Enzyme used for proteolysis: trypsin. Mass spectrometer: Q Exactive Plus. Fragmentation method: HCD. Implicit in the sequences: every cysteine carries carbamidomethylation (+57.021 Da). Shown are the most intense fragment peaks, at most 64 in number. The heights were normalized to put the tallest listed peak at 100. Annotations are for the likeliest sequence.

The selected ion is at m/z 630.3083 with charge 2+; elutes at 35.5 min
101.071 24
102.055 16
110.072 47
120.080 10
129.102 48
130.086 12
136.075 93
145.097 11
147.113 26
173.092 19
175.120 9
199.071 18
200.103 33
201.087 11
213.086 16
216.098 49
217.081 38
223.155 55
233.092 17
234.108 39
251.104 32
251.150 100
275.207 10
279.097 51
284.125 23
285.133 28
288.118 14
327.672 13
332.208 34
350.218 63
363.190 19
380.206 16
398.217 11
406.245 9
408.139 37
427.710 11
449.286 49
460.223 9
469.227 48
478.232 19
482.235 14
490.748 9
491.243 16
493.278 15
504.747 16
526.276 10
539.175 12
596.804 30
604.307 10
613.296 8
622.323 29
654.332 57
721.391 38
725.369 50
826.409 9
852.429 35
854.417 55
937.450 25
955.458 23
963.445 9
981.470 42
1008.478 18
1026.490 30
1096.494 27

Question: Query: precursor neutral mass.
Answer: In daltons, 1258.602, from (m/z − 1.00728) × 2.

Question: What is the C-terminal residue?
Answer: Serine, written S.

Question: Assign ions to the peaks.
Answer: {"imm. Q": 101.07, "imm. E": 102.06, "imm. H": 110.07, "imm. F": 120.08, "y2-H2O": 216.10, "y2-NH3": 217.08, "y2": 234.11, "b2": 285.13, "y3-NH3": 288.12, "b6 2+": 327.67, "b7 2+": 363.19, "b3-H2O": 380.21, "b3": 398.22, "b8 2+": 427.71, "b9-H2O 2+": 469.23, "b9 2+": 478.23, "b10-H2O 2+": 504.75, "b5": 526.28, "b6": 654.33, "b7": 725.37, "b8": 854.42, "b9-H2O": 937.45, "b9": 955.46, "b10-H2O": 1008.48, "b10": 1026.49}

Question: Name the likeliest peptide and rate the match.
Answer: HFLAGQAETAQS
Estimated probability: 90%